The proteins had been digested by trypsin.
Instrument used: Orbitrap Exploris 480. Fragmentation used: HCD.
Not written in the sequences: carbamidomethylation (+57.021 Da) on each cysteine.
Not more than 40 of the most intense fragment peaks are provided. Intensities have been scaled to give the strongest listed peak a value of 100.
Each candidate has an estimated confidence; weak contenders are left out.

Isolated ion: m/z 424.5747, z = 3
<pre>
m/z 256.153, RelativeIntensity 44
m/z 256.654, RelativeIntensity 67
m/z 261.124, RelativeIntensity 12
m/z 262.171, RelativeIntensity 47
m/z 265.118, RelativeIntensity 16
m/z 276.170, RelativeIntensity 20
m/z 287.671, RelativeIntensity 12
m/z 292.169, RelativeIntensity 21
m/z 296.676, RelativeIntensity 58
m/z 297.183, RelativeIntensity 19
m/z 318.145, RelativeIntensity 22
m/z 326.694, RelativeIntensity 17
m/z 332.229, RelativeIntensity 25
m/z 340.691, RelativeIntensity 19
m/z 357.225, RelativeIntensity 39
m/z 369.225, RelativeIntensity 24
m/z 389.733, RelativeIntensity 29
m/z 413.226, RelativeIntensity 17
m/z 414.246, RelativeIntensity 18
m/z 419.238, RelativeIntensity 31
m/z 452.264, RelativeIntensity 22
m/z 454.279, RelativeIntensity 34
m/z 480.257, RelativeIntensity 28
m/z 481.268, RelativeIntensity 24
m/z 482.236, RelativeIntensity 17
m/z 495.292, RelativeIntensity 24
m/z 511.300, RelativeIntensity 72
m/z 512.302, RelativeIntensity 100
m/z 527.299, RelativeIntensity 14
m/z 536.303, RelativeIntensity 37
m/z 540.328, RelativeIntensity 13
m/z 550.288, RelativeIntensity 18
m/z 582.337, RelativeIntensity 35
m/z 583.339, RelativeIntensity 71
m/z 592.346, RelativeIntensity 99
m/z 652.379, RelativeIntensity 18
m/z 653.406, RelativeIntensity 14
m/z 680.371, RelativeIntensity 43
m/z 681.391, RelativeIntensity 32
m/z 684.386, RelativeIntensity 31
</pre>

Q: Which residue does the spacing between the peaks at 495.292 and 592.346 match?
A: That is a gap of 97.054, so it matches proline (P) (residue mass 97.053).

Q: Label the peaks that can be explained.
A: 332.229 is y3 +KGK, 495.292 is y4 +Y, 592.346 is y5 +P, 296.676 is y5++, 536.303 is y9++, 357.225 is b3 +SLR, 454.279 is b4 +P, 276.170 is b5++ +P, 680.371 is b6 +E, 340.691 is b6++, 527.299 is y9-H2O++, 652.379 is a6, 480.257 is internal RPPE

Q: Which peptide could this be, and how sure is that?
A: SLRPPEPYKGK
Certainty: very high
Other contenders: none

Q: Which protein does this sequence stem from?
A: Large ribosomal subunit protein uL6 (rplF, Q1D760), residues 159 to 169.

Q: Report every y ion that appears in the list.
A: y3, y4, y5 and y9.